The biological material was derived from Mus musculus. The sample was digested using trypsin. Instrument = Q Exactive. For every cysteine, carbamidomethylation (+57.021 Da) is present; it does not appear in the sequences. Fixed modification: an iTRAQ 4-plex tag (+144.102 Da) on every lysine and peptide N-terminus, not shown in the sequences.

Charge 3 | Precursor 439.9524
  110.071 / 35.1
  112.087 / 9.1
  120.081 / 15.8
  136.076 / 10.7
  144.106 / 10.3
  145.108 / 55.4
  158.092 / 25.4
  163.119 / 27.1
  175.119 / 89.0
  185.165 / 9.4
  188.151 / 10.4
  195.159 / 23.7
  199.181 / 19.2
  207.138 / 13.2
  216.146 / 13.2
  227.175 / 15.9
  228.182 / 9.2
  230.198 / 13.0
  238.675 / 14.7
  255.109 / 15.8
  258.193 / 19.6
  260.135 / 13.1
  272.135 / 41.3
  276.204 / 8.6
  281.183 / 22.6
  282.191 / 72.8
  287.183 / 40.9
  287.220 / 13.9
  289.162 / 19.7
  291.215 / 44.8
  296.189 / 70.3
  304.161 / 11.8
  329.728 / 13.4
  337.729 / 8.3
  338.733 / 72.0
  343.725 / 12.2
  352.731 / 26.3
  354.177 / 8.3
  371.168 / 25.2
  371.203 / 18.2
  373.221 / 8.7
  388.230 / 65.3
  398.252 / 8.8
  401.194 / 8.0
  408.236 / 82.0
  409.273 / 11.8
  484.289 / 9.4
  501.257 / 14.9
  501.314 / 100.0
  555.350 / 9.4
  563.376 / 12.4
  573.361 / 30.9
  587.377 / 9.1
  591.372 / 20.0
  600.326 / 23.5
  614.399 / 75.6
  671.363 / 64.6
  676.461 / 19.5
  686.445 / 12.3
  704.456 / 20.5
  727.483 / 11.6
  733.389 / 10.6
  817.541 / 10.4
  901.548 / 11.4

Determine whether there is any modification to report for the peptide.
No, none to report.

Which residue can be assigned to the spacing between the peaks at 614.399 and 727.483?
The gap comes to 113.084. The residue that fits is leucine or isoleucine (L/I), residue mass 113.084.

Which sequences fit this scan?
#1 KSSIIIVNR	confident

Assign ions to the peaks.
112.09 -> immonium R-17 | 145.11 -> cleaved tag | 158.09 -> y1-17 | 175.12 -> y1 | 199.18 -> int. II-28 | 227.18 -> int. II | 272.14 -> y2-17 | 287.18 -> b3-18(2+) | 289.16 -> y2 | 296.19 -> b3(2+) | 343.73 -> b4-18(2+) | 352.73 -> b4(2+) | 371.20 -> y3-17 | 388.23 -> y3 | 409.27 -> b5(2+) | 484.29 -> y4-17 | 501.31 -> y4 | 563.38 -> a3 | 573.36 -> b3-18 | 591.37 -> b3 | 614.40 -> y5 | 676.46 -> a4 | 686.45 -> b4-18 | 704.46 -> b4 | 727.48 -> y6 | 817.54 -> b5 | 901.55 -> y8

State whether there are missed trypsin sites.
Yes: after K1 (1 in all).